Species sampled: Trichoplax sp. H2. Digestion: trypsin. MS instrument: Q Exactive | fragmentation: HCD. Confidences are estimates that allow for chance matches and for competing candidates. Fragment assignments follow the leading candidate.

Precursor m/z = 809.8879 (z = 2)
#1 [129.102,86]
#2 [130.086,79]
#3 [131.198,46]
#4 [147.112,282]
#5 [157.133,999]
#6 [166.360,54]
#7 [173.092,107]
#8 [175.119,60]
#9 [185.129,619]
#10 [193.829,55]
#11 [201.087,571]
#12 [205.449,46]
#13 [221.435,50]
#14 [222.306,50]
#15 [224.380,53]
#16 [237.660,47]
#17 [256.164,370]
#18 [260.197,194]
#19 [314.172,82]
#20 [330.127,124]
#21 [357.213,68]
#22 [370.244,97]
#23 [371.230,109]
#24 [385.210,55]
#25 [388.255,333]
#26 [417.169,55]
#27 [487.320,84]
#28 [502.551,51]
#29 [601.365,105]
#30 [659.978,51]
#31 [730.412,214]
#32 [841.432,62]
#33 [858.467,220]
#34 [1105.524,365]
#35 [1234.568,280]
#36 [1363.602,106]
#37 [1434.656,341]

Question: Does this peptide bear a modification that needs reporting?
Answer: Yes. Modification(s): carbamidomethylation on C7.

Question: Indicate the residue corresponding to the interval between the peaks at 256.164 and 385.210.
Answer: That is a gap of 129.046, so it matches glutamate (E) (residue mass 129.043).

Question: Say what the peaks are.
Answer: 157.133 a2; 185.129 b2; 201.087 int(AE); 256.164 b3; 1105.524 y9; 1434.656 y12; 388.255 y3; 147.112 y1; 1234.568 y10; 858.467 y7; 730.412 y6; 260.197 y2; 330.127 int(AEE); 371.230 y3-NH3; 173.092 int(AE-CO); 1363.602 y11; 601.365 y5; 370.244 y3-H2O; 129.102 y1-H2O; 487.320 y4; 314.172 int(IAE); 130.086 y1-NH3; 357.213 a4; 841.432 y7-NH3; 385.210 b4

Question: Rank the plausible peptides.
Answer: AIAEESC(+57.02)QENVQLK
Est. probability: 0.99

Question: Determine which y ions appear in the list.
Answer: y1, y2, y3, y4, y5, y6, y7, y9, y10, y11 and y12.

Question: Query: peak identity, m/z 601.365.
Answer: The ion observed at m/z 601.365 is y5. It represents the last 5 residues (NVQLK), charge 1+.